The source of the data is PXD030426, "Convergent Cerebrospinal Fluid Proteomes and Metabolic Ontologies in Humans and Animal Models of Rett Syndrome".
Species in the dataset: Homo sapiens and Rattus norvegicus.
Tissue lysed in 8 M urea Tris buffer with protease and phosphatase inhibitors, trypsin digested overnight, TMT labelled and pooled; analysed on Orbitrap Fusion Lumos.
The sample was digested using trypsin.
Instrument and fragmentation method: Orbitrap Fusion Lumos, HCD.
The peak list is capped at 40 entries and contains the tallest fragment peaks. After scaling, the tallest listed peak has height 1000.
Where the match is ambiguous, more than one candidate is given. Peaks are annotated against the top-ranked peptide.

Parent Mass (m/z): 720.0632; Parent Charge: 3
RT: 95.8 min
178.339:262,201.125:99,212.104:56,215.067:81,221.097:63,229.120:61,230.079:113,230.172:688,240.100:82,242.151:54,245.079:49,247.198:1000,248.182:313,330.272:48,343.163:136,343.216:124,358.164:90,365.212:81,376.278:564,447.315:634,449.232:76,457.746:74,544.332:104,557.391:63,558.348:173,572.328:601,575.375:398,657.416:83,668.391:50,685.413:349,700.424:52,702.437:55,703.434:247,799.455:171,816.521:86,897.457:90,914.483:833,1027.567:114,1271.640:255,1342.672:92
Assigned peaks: y1 (376.28), y2 (447.32), y3 (575.38), y4 (703.43), y5 (816.52), b2 (572.33), b3 (685.41), b4 (799.46), b5 (914.48), b5^2 (457.75), b6 (1027.57), b8 (1271.64), b9 (1342.67), y3-NH3 (558.35), b3-NH3 (668.39), b5-NH3 (897.46), b5-NH3^2 (449.23), a2 (544.33), a3 (657.42), int(DL-CO) (201.13), int(DL) (229.12), int(ND) (230.08), int(LQ) (242.15), int(ED) (245.08), int(LND) (343.16), int(DLE) (358.16), whole tag (230.17)
Leading candidate: (tmt)-NK(succ)LNDLEDALQQAK(tmt) [90%]
PTMs: a TMT 6/10/11-plex tag on the N-terminus, succinylation on K2 and a TMT 6/10/11-plex tag on K14
Theoretical neutral mass: 2157.1683 Da
Explained intensity: 73%
Cleavages seen: 11 of 13
From protein: Keratin, type II cytoskeletal 1 (KRT1, P04264)
Residues: 442-455
Organism: Homo sapiens